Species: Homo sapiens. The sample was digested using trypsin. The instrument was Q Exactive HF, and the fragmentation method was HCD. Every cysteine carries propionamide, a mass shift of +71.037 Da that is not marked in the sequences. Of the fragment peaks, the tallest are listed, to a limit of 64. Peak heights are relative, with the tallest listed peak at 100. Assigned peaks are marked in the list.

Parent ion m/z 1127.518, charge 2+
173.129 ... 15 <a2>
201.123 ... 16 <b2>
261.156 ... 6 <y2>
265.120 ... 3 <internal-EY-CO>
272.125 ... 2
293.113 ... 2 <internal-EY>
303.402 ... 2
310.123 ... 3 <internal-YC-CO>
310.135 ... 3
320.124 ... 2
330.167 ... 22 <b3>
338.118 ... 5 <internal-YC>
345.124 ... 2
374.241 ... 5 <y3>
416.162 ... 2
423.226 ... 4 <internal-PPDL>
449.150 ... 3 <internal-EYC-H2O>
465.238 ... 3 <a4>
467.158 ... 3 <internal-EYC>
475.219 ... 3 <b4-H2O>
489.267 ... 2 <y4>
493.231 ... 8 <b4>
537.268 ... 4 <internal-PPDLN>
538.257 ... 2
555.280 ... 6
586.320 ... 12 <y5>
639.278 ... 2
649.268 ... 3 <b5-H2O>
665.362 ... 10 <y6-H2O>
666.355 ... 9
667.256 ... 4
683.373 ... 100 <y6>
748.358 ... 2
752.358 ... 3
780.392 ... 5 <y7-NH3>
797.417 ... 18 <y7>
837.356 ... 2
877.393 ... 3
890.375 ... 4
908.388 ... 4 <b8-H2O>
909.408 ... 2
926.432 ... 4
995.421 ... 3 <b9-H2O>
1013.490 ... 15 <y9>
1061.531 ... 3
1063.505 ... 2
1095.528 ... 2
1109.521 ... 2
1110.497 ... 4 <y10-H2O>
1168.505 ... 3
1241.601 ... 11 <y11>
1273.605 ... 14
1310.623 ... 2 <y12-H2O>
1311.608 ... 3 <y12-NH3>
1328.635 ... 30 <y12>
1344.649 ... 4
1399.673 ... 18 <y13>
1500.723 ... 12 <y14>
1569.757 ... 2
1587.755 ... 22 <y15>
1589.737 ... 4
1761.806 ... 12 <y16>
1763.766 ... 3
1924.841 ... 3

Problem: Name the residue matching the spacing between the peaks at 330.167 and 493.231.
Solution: The gap equals 163.064 and corresponds to tyrosine (Y), which has a residue mass of 163.063.

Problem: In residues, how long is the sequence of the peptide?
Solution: It has 20 residues.

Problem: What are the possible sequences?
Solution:
1. SLEYCSTASIDSENPPDLNK | 99%

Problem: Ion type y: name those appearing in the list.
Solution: y2, y3, y4, y5, y6, y7, y9, y11, y12, y13, y14, y15 and y16.